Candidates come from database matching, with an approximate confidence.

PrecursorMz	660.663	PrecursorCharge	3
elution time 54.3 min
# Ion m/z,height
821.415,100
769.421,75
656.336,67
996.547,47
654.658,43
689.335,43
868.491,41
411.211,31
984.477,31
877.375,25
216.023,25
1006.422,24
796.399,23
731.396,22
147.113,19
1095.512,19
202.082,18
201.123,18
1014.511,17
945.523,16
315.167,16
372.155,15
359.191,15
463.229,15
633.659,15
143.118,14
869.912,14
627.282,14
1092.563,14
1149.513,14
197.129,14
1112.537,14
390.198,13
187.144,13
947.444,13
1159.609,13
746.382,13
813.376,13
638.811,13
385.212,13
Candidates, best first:
1. QLM[+15.9949]TLTSELSQARDENK (very likely, 90%)
Modifications: oxidation on M3
Monoisotopic mass: 1978.9630 Da
Matched intensity: 20%
Backbone bonds with an ion: 7 of 16
From protein: Ezrin (EZR, P31976)
Position in protein: 525-541
Organism: Bos taurus
Measured neutral mass: 1978.967 Da
Order taken from the database: Q1-L2, T4-L5, S7-L9, S10-D14, E15-N16
Explained peaks:
y1	147.113
b3-17	372.155
y3	390.198
y11(2+)	638.811
precursor-18(3+)	654.658
y12(2+)	689.335
y14(2+)	796.399
y15(2+)	869.912
y8	947.444
Looks chimeric with: RELQELVQYPVEHPDK, 3+, precursor 660.68. Ions: y3 359.191, b5 656.336, b6 769.421, y7 821.415, b7 868.491, y8 984.477, b8 996.547, y9 1112.537, b9 1159.609

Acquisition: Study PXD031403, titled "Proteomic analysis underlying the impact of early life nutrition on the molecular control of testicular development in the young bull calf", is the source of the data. This one is from Bos taurus. Sample details: material: testes parenchyma. The digest was prepared with trypsin. Instrument: Q Exactive (fragmentation by HCD).